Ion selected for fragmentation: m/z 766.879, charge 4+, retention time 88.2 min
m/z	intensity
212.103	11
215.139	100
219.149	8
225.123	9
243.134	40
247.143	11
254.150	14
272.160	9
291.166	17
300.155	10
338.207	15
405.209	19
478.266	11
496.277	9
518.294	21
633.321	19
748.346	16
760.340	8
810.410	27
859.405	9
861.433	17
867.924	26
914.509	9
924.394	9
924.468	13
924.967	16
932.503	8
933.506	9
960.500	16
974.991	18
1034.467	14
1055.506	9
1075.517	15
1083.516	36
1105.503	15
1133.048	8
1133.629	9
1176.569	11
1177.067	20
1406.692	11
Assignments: a2 215.14, b2-18 225.12, b2 243.13, LGT-18 internal 254.15, LGT internal 272.16, y3 291.17, b3-18 338.21, y4 405.21, b5-18 496.28, y5 518.29, y6 633.32, y7 748.35, y15^2 810.41, y16-17^2 859.41, y8 861.43, y16^2 867.92, y17^2 924.47, y17^2 13C 924.97, y9 960.50, y18^2 974.99, y10 1075.52, y20^2 1083.52, y21^2 1133.05, y22^2 1176.57, y22^2 13C 1177.07, y13 1406.69
Best candidate: EILGTAQSVGC(+57.02)TIDGRPPHDVIDDINSGK (near certain)
Chemical formula: C128H210N38O47S; Backbone bonds with an ion: 17 of 28; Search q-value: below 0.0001; Organism: Dicentrarchus labrax; Neutral mass: 3063.487 Da

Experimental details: The sample under study is from Dicentrarchus labrax. The protease used was trypsin. The measurements were made on Q Exactive.